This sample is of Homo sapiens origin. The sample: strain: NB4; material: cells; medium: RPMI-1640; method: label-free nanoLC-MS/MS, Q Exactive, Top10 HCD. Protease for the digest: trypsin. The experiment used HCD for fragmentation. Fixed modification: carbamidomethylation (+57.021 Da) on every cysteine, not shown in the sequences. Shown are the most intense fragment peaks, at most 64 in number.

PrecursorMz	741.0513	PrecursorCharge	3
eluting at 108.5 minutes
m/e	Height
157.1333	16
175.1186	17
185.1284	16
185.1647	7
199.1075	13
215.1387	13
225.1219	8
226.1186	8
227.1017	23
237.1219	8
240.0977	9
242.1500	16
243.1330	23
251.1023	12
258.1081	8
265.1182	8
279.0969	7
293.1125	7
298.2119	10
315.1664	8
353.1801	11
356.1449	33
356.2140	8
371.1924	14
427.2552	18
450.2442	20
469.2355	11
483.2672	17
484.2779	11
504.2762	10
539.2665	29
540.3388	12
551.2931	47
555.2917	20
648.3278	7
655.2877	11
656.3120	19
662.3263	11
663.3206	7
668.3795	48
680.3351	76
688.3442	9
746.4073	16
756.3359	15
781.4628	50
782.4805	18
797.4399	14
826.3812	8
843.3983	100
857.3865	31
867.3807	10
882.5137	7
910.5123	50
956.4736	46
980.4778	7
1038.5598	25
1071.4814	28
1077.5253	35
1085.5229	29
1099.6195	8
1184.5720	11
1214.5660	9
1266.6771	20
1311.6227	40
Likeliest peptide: ALLELQLEPEELYQ[Deamidated]TFQR
Est. probability: 0.98
Close rivals: -
Modifications: deamidation on Q14
Calculated monoisotopic mass: 2220.1314 Da
Error: +0.3 ppm
Backbone bonds with an ion: 13 of 17
Protein match: Elongation factor 2 (EEF2, P13639)
Protein positions: 163-180
Order not fixed by the main ion series: A1-L2, Q6-E8, F16-Q17
Peaks accounted for: a2 = 157.1333, y1 = 175.1186, b2 = 185.1284, internal EP-CO = 199.1075, internal LE-CO = 215.1387, internal LE-H2O = 225.1219, internal EP = 227.1017, internal LQ = 242.1500, internal LE = 243.1330, internal YQ[Deamidated]-CO = 265.1182, internal YQ[Deamidated] = 293.1125, b3 = 298.2119, internal ELQ-H2O = 353.1801, internal EPE = 356.1449, internal ELQ = 371.1924, b4 = 427.2552, y3 = 450.2442, internal LELQ = 484.2779, b5 = 540.3388, y4 = 551.2931, y10^2 = 656.3120, y5-H2O = 662.3263, y5 = 680.3351, y6 = 843.3983, y7 = 956.4736, y8 = 1085.5229, y9 = 1214.5660, y10 = 1311.6227